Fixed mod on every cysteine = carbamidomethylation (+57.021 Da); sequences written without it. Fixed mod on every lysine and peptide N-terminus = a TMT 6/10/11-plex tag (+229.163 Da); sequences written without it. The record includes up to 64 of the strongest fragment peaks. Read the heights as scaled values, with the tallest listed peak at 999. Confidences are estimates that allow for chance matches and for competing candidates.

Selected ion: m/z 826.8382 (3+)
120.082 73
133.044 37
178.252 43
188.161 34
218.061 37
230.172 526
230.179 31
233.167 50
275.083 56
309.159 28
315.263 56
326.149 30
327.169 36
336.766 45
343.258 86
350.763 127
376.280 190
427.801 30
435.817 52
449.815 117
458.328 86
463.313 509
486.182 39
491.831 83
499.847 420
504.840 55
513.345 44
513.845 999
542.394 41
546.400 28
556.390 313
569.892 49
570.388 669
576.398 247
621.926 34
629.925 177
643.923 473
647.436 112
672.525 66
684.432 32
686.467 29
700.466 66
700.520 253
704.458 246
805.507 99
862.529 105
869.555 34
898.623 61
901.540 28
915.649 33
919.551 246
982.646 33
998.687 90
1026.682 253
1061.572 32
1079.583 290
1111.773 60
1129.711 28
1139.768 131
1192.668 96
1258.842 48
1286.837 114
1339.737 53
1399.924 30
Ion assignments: 376.280 (y1 +K) | 463.313 (y2 +S) | 576.398 (y3 +I) | 647.436 (y4 +A) | 704.458 (y5 +G) | 805.507 (y6 +T) | 862.529 (y7 +G) | 919.551 (y8 +G) | 1079.583 (y9 +C) | 1192.668 (y10 +I) | 1339.737 (y11 +F) | 343.258 (b1 +L) | 700.520 (b2 +K) | 350.763 (b2(2+)) | 898.623 (b4 +PT) | 449.815 (b4(2+)) | 1026.682 (b5 +Q) | 513.845 (b5(2+)) | 1139.768 (b6 +I) | 570.388 (b6(2+)) | 1286.837 (b7 +F) | 643.923 (b7(2+)) | 1399.924 (b8 +I) | 700.466 (b8(2+)) | 901.540 (y8-18) | 1061.572 (y9-18) | 504.840 (b5-18(2+)) | 315.263 (a1) | 672.525 (a2) | 998.687 (a5) | 1111.773 (a6) | 1258.842 (a7) | 218.061 (int CG) | 275.083 (int CGG) | 309.159 (int PTQ-18) | 327.169 (int PTQ) | 684.432 (int KPTQ) | 120.082 (F immonium) | 133.044 (C(cam) immonium) | 230.172 (tag ion)
Best candidate: LKPTQIFICGGTGAISK - 0.99
Chemical formula: C104[13C]12H195N24[15N]3O29S | Calculated monoisotopic mass: 2477.4648 Da | Intensity explained: 79% | Species: Desulfitobacterium hafniense | Neutral mass: 2477.493 Da | Order taken from the database: P3-T4

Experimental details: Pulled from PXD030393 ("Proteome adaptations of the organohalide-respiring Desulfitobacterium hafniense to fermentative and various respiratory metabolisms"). Organism(s): Desulfitobacterium hafniense DCB-2. Proteins were digested with trypsin. MS instrument: Orbitrap Fusion Lumos | fragmentation: HCD.